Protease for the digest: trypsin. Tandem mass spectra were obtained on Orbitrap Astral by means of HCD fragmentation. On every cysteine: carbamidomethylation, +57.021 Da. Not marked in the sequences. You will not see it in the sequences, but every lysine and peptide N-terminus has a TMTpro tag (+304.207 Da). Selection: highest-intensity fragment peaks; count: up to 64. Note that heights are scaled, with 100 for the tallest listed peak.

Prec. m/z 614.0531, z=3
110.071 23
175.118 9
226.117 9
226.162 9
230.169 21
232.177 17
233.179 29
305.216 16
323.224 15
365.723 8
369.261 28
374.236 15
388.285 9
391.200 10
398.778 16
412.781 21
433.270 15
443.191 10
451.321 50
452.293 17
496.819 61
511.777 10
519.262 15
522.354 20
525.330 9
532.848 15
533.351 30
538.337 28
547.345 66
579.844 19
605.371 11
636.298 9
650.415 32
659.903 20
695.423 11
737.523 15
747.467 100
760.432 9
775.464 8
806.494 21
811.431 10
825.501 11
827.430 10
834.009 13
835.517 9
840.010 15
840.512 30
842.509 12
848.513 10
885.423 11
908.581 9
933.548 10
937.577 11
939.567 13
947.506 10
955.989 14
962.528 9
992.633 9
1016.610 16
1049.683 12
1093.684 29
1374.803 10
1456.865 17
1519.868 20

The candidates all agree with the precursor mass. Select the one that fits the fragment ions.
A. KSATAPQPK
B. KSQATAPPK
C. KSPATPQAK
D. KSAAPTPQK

Result: C, KSPATPQAK.

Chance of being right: 99%
Peak identities: 451.321 [y1+], 226.162 [y1++], 522.354 [y2+], 650.415 [y3+], 747.467 [y4+], 374.236 [y4++], 848.513 [y5+], 1016.610 [y7+], 737.523 [b1+], 369.261 [b1++], 412.781 [b2++], 992.633 [b4+], 496.819 [b4++], 1093.684 [b5+], 547.345 [b5++], 659.903 [b7++], 695.423 [b8++], 365.723 [y4-NH3++], 452.293 [b3-H2O++], 538.337 [b5-H2O++], 226.117 [internal PQ], 305.216 [cleaved tag]